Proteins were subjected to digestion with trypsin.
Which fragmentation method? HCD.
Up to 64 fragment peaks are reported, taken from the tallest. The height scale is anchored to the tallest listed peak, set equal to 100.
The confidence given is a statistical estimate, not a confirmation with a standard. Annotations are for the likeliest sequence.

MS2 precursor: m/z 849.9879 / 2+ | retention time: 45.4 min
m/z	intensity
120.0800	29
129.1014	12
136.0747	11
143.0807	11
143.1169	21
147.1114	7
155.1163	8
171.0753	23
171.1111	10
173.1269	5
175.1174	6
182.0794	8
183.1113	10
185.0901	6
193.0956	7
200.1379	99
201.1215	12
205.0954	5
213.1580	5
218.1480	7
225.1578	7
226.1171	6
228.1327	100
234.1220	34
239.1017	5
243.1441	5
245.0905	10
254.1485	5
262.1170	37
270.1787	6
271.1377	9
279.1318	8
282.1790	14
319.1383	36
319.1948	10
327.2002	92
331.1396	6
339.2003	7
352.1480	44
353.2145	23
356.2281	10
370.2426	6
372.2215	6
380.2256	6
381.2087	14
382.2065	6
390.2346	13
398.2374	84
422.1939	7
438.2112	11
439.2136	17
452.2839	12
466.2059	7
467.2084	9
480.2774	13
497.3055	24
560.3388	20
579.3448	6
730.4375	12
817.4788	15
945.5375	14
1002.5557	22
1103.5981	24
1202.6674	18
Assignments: 129.1014 [y1-H2O] | 143.1169 [internal VA-CO] | 147.1114 [y1] | 171.1111 [internal VA] | 200.1379 [a2] | 201.1215 [y2-NH3] | 213.1580 [internal LV] | 218.1480 [y2] | 228.1327 [b2] | 270.1787 [internal VAV] | 319.1948 [y3] | 327.2002 [b3] | 370.2426 [a4] | 372.2215 [y4-H2O] | 380.2256 [b4-H2O] | 390.2346 [y4] | 398.2374 [b4] | 497.3055 [b5] | 560.3388 [y6] | 730.4375 [y8] | 817.4788 [y9] | 945.5375 [y11] | 1002.5557 [y12] | 1103.5981 [y13] | 1202.6674 [y14]
ID: [+57.0215]-GLVAVVTGGASGLGLATAK
Confidence: leaning